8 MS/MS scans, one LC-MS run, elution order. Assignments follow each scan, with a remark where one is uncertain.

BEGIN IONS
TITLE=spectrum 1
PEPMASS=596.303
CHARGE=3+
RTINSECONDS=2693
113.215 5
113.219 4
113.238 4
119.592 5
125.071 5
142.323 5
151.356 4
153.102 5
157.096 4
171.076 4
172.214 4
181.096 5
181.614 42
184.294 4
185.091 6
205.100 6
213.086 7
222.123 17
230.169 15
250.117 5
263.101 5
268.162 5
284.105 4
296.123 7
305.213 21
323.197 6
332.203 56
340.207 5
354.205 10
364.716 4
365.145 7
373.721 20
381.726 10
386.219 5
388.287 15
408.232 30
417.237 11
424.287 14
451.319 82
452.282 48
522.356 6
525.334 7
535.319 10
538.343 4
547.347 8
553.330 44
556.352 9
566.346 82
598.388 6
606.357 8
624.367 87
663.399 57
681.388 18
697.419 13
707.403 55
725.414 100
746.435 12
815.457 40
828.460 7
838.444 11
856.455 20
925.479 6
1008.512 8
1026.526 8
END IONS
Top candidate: [TMTpro]-FTATMST[Phospho]PDK[TMTpro] (probable)
Residues the ladder does not order: S6-T7
Peak labels: 451.319 (y1+), 566.346 (y2+), 663.399 (y3+), 332.203 (y3++), 452.282 (b1+), 553.330 (b2+), 624.367 (b3+), 725.414 (b4+), 856.455 (b5+), 323.197 (y3-H2O++), 746.435 (y4-H3PO4+), 373.721 (y4-H3PO4++), 417.237 (y5-H3PO4++), 535.319 (b2-H2O+), 606.357 (b3-H2O+), 707.403 (b4-H2O+), 838.444 (b5-H2O+), 925.479 (b6-H2O+), 1026.526 (b7-H3PO4+), 424.287 (a1+), 525.334 (a2+), 697.419 (a4+), 828.460 (a5+), 185.091 (int PD-CO), 213.086 (int PD), 305.213 (whole tag)

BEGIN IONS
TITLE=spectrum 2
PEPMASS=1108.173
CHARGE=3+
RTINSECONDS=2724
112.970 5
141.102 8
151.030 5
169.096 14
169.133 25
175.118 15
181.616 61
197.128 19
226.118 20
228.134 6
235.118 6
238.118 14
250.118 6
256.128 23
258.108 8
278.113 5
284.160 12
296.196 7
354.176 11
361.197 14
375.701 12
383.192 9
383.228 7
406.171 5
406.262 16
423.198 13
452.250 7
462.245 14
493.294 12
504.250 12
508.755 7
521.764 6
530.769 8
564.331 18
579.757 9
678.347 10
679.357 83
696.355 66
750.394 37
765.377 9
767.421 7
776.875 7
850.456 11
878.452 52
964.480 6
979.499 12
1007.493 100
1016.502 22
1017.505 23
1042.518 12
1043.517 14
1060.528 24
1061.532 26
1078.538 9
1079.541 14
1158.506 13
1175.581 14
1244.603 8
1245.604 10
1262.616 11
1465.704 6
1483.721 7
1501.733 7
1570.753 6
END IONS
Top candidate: [TMTpro]-TSADAQEPASPVVSPQQS[Phospho]PPTS[Phospho]PHTWR (probable); else [TMTpro]-TSADAQEPASPVVS[Phospho]PQQSPPTS[Phospho]PHTWR (outside chance)
The site of the modification is ambiguous.
Residues the ladder does not order: P8-A9, P11-S18, P19-S22, P23-H24
Peak labels, taking the likeliest candidate: 175.118 (y1+), 361.197 (y2+), 462.245 (y3+), 696.355 (y5+), 1158.506 (y9+), 579.757 (y9++), 406.262 (b1+), 493.294 (b2+), 564.331 (b3+), 679.357 (b4+), 750.394 (b5+), 878.452 (b6+), 1007.493 (b7+), 1175.581 (b9+), 1262.616 (b10+), 678.347 (y5-H2O+), 765.377 (y6-H3PO4+), 383.192 (y6-H3PO4++), 1060.528 (y9-H3PO4+), 530.769 (y9-H3PO4++), 1244.603 (b10-H2O+), 850.456 (a6+), 979.499 (a7+), 141.102 (int PA-CO), 169.096 (int PA), 169.133 (int PV-CO), 197.128 (int PV), 226.118 (int PQ), 235.118 (int PH), 238.118 (int PAS-H2O), 256.128 (int PAS), 258.108 (int QE), 284.160 (int SPV), 296.196 (int PVV), 354.176 (int PQQ), 383.228 (int SPVV), 452.250 (int PASPV), 1061.532 (y9-H3PO4+ isotope), 1245.604 (b10-H2O+ isotope)

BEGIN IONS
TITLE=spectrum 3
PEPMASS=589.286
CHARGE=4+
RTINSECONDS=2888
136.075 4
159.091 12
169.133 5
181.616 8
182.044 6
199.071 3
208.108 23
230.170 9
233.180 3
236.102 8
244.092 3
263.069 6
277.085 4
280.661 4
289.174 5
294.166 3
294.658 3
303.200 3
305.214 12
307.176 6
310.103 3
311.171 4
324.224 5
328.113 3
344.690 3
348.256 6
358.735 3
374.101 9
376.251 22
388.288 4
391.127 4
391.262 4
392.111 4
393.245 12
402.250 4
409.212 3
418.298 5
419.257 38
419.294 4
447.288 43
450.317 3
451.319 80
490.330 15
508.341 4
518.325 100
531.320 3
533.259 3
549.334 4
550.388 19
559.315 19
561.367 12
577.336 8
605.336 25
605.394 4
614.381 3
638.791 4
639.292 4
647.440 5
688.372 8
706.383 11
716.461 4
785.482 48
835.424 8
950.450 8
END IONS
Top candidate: [TMTpro]-NWTEDM[Oxidation]EGGISS[Phospho]PVK[TMTpro] (probable)
Residues the ladder does not order: M6-S12
Peak labels: 451.319 (y1+), 550.388 (y2+), 647.440 (y3+), 324.224 (y3++), 419.257 (b1+), 605.336 (b2+), 706.383 (b3+), 835.424 (b4+), 950.450 (b5+), 716.461 (y4-H3PO4+), 358.735 (y4-H3PO4++), 402.250 (y5-H3PO4++), 688.372 (b3-H2O+), 391.262 (a1+), 577.336 (a2+), 244.092 (int EGG), 374.101 (int EDM[Oxidation]-H2O), 391.127 (int M[Oxidation]EGG), 392.111 (int EDM[Oxidation]), 159.091 (immonium W), 305.214 (whole tag)

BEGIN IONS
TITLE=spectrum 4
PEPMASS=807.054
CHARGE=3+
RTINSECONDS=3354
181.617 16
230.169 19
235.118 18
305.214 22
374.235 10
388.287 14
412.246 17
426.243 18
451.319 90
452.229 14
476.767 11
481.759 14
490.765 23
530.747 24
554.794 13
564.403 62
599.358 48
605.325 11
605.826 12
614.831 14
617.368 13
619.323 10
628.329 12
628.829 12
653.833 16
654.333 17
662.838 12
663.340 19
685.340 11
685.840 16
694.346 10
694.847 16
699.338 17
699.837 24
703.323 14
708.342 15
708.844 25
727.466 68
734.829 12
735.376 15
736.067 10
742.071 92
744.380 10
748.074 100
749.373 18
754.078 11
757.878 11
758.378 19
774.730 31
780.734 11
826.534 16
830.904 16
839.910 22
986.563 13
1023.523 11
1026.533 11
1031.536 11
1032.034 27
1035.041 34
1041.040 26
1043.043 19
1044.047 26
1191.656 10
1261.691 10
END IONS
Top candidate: [TMTpro]-S[Phospho]RSPHEAGFC[Carbamidomethyl]VY[Phospho]LK[TMTpro] (uncertain); else [TMTpro]-SRS[Phospho]PHEAGFC[Carbamidomethyl]VY[Phospho]LK[TMTpro] (outside chance); else [TMTpro]-S[Phospho]RS[Phospho]PHEAGFC[Carbamidomethyl]VYLK[TMTpro] (outside chance)
The site of the modification is ambiguous.
Peak labels, taking the likeliest candidate: 451.319 (y1+), 564.403 (y2+), 617.368 (b3-H3PO4+), 426.243 (b5-H3PO4++), 490.765 (b6-H3PO4++), 530.747 (b6-H2O++), 554.794 (b8-H3PO4++), 628.329 (b9-H3PO4++), 708.342 (b10-H3PO4++), 757.878 (b11-H3PO4++), 305.214 (whole tag), 628.829 (b9-H3PO4++ isotope), 708.844 (b10-H3PO4++ isotope), 758.378 (b11-H3PO4++ isotope)

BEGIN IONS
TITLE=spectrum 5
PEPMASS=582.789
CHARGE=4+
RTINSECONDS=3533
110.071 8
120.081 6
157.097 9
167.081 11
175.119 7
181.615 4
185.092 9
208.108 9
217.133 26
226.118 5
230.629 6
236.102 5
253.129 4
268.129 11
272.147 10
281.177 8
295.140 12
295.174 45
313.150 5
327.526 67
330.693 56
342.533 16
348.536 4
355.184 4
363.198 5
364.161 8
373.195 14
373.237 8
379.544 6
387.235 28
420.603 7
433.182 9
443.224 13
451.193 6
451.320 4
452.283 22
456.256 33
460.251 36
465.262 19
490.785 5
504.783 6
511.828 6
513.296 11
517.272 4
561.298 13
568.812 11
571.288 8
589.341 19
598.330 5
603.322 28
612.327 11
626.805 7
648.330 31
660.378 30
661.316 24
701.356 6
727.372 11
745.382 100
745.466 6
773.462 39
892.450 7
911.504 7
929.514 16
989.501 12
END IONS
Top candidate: [TMTpro]-FHALSS[Phospho]PQSPFPSTPTSR (probable); else [TMTpro]-FHALS[Phospho]SPQSPFPSTPTSR (outside chance)
The site of the modification is ambiguous.
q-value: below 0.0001 | Residues the ladder does not order: S5-Q8, T16-S17
Peak labels, taking the likeliest candidate: 175.119 (y1+), 363.198 (y3+), 460.251 (y4+), 230.629 (y4++), 561.298 (y5+), 648.330 (y6+), 745.382 (y7+), 373.195 (y7++), 892.450 (y8+), 989.501 (y9+), 452.283 (b1+), 589.341 (b2+), 295.174 (b2++), 660.378 (b3+), 330.693 (b3++), 773.462 (b4+), 387.235 (b4++), 626.805 (b8++), 443.224 (y4-NH3+), 272.147 (y5-H2O++), 727.372 (y7-H2O+), 929.514 (b6-H3PO4+), 465.262 (b6-H3PO4++), 661.316 (b9-H2O++), 745.466 (a4+), 157.097 (int SP-CO), 167.081 (int SP-H2O), 185.092 (int SP), 226.118 (int PQ), 295.140 (int PQS-H2O), 313.150 (int PQS), 110.071 (immonium H), 120.081 (immonium F)

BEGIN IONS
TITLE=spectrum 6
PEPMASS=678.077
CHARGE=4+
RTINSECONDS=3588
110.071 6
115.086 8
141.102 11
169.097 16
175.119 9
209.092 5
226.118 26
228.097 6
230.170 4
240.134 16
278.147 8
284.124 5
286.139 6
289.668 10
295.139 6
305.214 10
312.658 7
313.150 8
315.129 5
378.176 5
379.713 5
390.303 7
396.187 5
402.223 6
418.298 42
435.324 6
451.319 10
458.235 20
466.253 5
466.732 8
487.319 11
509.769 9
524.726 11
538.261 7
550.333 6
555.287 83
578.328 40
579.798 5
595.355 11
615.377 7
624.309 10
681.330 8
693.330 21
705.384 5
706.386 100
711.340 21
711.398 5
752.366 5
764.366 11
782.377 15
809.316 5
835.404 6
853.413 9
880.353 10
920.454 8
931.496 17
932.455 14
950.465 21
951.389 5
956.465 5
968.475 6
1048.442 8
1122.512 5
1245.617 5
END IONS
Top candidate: [TMTpro]-LC[Carbamidomethyl]QPQSTGSLLGDPAASS[Phospho]PPGER (secure)
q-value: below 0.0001 | Residues the ladder does not order: P4-Q5, S6-D13, S17-S18, P20-E22
Peak labels: 175.119 (y1+), 458.235 (y4+), 555.287 (y5+), 278.147 (y5++), 809.316 (y7+), 880.353 (y8+), 951.389 (y9+), 1048.442 (y10+), 524.726 (y10++), 418.298 (b1+), 578.328 (b2+), 706.386 (b3+), 931.496 (b5+), 538.261 (y5-NH3+), 624.309 (y6-H3PO4+), 312.658 (y6-H3PO4++), 711.340 (y7-H3PO4+), 782.377 (y8-H3PO4+), 853.413 (y9-H3PO4+), 950.465 (y10-H3PO4+), 1122.512 (y12-H3PO4+), 1245.617 (b9-H2O+), 390.303 (a1+), 550.333 (a2+), 141.102 (int PA-CO), 169.097 (int PA), 226.118 (int QP), 240.134 (int PAA), 284.124 (int DPA), 286.139 (int LGD), 295.139 (int PQS-H2O), 313.150 (int PQS), 305.214 (whole tag)

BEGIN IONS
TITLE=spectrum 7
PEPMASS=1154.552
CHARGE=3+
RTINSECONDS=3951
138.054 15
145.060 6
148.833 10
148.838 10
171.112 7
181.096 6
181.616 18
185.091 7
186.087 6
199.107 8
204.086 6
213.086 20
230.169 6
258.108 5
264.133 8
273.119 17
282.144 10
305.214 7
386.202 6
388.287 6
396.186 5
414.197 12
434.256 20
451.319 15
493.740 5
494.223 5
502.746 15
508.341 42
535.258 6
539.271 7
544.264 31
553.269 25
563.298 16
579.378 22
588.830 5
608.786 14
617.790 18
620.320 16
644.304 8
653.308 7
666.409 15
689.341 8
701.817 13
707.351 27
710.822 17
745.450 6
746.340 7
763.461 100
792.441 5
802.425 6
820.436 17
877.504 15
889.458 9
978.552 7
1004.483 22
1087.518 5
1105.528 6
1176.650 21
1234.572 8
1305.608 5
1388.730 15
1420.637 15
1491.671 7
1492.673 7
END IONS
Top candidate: [TMTpro]-EEGSLS[Phospho]DTEADAVSGQLPDPTTNPSAGK[TMTpro] (probable); else [TMTpro]-EEGSLSDT[Phospho]EADAVSGQLPDPTTNPSAGK[TMTpro] (outside chance)
The site of the modification is ambiguous.
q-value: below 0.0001 | Residues the ladder does not order: S6-L17, P18-D19, P20-T21
Peak labels, taking the likeliest candidate: 451.319 (y1+), 508.341 (y2+), 579.378 (y3+), 666.409 (y4+), 763.461 (y5+), 877.504 (y6+), 978.552 (y7+), 1176.650 (y9+), 588.830 (y9++), 1388.730 (y11+), 434.256 (b1+), 563.298 (b2+), 620.320 (b3+), 707.351 (b4+), 820.436 (b5+), 745.450 (y5-H2O+), 689.341 (b4-H2O+), 802.425 (b5-H2O+), 889.458 (b6-H3PO4+), 1004.483 (b7-H3PO4+), 1105.528 (b8-H3PO4+), 1234.572 (b9-H3PO4+), 1305.608 (b10-H3PO4+), 1420.637 (b11-H3PO4+), 1491.671 (b12-H3PO4+), 792.441 (a5+), 145.060 (int GS), 171.112 (int AV), 181.096 (int PT-H2O), 185.091 (int PS), 186.087 (int GQ), 199.107 (int PT), 213.086 (int PD), 258.108 (int ADA), 273.119 (int SGQ), 386.202 (int SGQL), 414.197 (int PTTN), 305.214 (whole tag), 1492.673 (b12-H3PO4+ isotope)

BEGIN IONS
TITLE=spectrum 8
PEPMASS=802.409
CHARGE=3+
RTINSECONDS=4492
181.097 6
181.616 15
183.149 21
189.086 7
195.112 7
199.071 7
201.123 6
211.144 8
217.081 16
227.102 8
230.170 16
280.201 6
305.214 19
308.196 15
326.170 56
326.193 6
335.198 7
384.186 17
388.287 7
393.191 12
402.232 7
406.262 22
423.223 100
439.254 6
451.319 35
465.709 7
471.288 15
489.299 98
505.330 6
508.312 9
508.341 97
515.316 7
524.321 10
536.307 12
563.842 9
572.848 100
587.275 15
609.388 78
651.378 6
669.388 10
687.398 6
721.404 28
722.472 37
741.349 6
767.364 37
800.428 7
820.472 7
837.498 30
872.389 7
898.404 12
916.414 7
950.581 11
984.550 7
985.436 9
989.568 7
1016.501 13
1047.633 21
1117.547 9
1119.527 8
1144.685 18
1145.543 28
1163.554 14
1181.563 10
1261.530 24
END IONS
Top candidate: [TMTpro]-TT[Phospho]PTMSEEPPLDLTGK[TMTpro] (secure)
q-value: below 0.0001 | Residues the ladder does not order: P3-M5, S6-E8
Peak labels: 451.319 (y1+), 508.341 (y2+), 609.388 (y3+), 722.472 (y4+), 837.498 (y5+), 950.581 (y6+), 1047.633 (y7+), 524.321 (y7++), 1144.685 (y8+), 572.848 (y8++), 406.262 (b1+), 587.275 (b2+), 916.414 (b5+), 1261.530 (b8+), 820.472 (y5-NH3+), 515.316 (y7-H2O++), 563.842 (y8-H2O++), 489.299 (b2-H3PO4+), 687.398 (b4-H3PO4+), 767.364 (b4-H2O+), 898.404 (b5-H2O+), 985.436 (b6-H2O+), 1163.554 (b8-H3PO4+), 183.149 (int PL-CO), 189.086 (int SE-CO), 195.112 (int PP), 199.071 (int SE-H2O), 211.144 (int PL), 217.081 (int SE), 227.102 (int EP), 308.196 (int PPL), 326.170 (int PLD), 423.223 (int PPLD), 439.254 (int PLDL), 536.307 (int PPLDL), 305.214 (whole tag)

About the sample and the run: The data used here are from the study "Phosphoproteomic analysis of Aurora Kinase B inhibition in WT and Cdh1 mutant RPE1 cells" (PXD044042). The origin of the sample is Homo sapiens. Experimental condition: strain: RPE1; material: cells; tmt mix: wild type and Cdh1 mutant, barasertib and untreated. Proteins were cut into peptides with trypsin. Acquired on Orbitrap Eclipse with HCD.